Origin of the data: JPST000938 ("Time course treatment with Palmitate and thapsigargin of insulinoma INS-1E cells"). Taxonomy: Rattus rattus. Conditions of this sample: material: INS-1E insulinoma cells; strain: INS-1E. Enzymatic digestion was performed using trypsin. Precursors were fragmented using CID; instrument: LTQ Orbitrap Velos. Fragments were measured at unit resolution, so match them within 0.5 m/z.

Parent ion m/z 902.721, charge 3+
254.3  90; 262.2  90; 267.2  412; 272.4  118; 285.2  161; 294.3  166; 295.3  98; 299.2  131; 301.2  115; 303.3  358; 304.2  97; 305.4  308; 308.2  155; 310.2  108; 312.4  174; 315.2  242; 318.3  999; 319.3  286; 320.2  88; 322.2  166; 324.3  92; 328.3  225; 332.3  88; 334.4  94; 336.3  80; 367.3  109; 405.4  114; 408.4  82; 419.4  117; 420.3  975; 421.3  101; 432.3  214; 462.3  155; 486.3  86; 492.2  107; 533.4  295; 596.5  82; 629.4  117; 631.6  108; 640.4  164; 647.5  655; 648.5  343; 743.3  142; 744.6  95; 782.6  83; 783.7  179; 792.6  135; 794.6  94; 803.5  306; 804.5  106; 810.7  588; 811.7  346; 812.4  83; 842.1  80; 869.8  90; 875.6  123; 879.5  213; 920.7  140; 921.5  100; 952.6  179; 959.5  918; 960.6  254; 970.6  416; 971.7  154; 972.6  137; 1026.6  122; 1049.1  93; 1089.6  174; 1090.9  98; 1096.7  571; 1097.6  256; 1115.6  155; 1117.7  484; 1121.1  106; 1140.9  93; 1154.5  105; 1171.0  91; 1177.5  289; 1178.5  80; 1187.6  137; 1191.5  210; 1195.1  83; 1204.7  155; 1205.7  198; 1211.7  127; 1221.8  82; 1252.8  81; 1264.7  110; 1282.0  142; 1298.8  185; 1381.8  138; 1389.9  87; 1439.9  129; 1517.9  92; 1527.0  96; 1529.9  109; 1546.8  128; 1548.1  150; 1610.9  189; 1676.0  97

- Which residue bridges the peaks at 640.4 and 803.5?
  The residue matching the gap of 163.1 is tyrosine (Y), residue mass 163.1.

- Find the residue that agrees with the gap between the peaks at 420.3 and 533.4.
  They sit 113.1 apart, and that matches leucine or isoleucine (L/I) (residue mass 113.1).

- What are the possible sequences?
  1. (itraq8)-DLNYC(cam)FSGM(ox)SDHRYGDGGSTF, 0.99

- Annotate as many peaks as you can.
  267.2 (y2), 640.4 (y7), 803.5 (y8), 959.5 (y9), 1096.7 (y10), 1211.7 (y11), 1298.8 (y12), 420.3 (b1), 533.4 (b2), 647.5 (b3), 810.7 (b4), 970.6 (b5), 1117.7 (b6), 1204.7 (b7), 1610.9 (b11), 1177.5 (b18 2+), 336.3 (y3-H2O), 1089.6 (a6), 952.6 (b5-H2O or b13 2+), 421.3 (b1 13C), 648.5 (b3 13C), 804.5 (y8 13C), 811.7 (b4 13C), 960.6 (y9 13C), 971.7 (b5 13C), 1097.6 (y10 13C)

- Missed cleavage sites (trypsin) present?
  1; cleavage was missed after R13.

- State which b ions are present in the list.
  b1, b2, b3, b4, b5, b6, b7, b11 and b18.